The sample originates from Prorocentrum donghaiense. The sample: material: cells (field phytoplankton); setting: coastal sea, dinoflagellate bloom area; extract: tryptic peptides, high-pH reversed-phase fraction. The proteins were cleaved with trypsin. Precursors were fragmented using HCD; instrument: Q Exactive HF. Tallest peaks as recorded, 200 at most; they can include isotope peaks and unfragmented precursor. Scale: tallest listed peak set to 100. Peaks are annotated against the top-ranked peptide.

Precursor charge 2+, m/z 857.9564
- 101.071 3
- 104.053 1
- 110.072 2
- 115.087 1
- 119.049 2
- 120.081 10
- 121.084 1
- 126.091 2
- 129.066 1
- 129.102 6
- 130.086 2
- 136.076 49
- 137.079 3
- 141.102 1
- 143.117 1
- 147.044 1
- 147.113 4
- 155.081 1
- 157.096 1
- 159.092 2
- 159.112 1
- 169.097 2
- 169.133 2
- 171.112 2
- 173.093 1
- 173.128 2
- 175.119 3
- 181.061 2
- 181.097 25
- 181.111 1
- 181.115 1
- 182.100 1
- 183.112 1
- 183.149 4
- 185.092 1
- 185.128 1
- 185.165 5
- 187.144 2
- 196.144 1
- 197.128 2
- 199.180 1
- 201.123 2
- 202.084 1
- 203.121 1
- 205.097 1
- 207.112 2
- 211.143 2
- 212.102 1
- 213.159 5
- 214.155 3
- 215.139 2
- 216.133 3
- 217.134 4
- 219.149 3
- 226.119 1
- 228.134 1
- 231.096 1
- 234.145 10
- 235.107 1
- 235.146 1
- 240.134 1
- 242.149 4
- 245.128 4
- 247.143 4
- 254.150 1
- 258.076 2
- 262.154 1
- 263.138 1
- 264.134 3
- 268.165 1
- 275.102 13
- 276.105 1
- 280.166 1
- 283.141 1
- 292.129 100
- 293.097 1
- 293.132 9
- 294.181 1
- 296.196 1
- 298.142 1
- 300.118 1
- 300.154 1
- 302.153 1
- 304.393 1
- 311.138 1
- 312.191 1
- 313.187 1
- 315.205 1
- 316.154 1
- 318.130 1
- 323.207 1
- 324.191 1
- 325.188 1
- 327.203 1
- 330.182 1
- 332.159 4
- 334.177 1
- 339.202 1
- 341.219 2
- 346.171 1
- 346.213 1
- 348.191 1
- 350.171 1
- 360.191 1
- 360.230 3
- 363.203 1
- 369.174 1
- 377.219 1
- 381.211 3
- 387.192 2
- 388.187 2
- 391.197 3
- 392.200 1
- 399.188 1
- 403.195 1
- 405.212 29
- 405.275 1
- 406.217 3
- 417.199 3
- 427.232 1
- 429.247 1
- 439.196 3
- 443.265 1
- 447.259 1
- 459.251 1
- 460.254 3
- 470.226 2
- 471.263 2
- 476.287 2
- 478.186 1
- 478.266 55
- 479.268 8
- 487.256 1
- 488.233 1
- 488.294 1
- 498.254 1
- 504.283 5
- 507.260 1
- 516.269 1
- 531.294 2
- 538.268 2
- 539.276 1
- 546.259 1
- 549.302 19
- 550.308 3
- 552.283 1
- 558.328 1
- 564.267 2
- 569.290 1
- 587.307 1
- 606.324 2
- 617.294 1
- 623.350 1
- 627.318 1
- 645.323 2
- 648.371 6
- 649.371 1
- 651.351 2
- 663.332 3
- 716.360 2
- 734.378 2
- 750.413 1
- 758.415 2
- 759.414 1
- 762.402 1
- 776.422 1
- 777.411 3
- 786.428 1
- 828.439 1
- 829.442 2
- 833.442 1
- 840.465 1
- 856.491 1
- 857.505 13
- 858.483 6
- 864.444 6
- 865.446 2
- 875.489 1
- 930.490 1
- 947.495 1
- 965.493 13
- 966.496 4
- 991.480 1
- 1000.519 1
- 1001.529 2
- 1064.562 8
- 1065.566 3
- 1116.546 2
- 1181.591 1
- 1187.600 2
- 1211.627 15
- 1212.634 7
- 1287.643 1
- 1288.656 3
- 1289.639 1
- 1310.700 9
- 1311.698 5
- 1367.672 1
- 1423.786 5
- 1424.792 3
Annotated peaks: 147.113 (y1), 234.145 (y2), 381.211 (y3), 478.266 (y4), 549.302 (y5), 648.371 (y6), 777.411 (y7), 864.444 (y8), 965.493 (y9), 1064.562 (y10), 1211.627 (y11), 606.324 (y11 2+), 1310.700 (y12), 1423.786 (y13), 776.422 (y14 2+), 292.129 (b2), 405.212 (b3), 504.283 (b4), 651.351 (b5), 750.413 (b6), 129.102 (y1-H2O), 130.086 (y1-NH3), 216.133 (y2-H2O), 363.203 (y3-H2O), 460.254 (y4-H2O), 531.294 (y5-H2O), 275.102 (b2-NH3), 388.187 (b3-NH3), 487.256 (b4-NH3), 264.134 (a2), 377.219 (a3), 476.287 (a4), 623.350 (a5), 141.102 (int(AP-CO)), 143.117 (int(VA-CO)), 169.097 (int(AP)), 171.112 (int(VA)), 173.128 (int(VT-CO)), 183.112 (int(VT-H2O)), 185.165 (int(IV-CO)), 201.123 (int(VT)), 207.112 (int(FS-CO)), 213.159 (int(IV)), 214.155 (int(QI-CO)), 217.134 (int(PF-CO)), 219.149 (int(VF-CO)), 235.107 (int(FS)), 242.149 (int(QI)), 245.128 (int(PF)), 247.143 (int(VF)), 268.165 (int(VAP)), 300.118 (int(TSE-H2O)), 300.154 (int(EVA)), 318.130 (int(TSE)), 330.182 (int(FVT-H2O)), 332.159 (int(PFS)), 341.219 (int(QIV)), 346.213 (int(VFV)), 348.191 (int(FVT)), 360.230 (int(IVF)), 403.195 (int(APFS)), 417.199 (int(VTSE)), 447.259 (int(VFVT)), 101.071 (Q immonium), 120.081 (F immonium), 136.076 (Y immonium), 121.084 (F immonium isotope), 137.079 (Y immonium isotope), 235.146 (y2 isotope), 276.105 (b2-NH3 isotope), 293.132 (b2 isotope), 406.217 (b3 isotope), 479.268 (y4 isotope), 550.308 (y5 isotope), 649.371 (y6 isotope), 865.446 (y8 isotope), 966.496 (y9 isotope), 1065.566 (y10 isotope), 1212.634 (y11 isotope), 1311.698 (y12 isotope), 1424.792 (y13 isotope)
First choice: YQIVFVTSEVAPFSK
Reliability: high
Modifications: none | Elemental formula: C82H123N17O23 | Error: +0.3 ppm | Bond coverage: 14 of 14 | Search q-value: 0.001 | Measured neutral mass: 1713.898 Da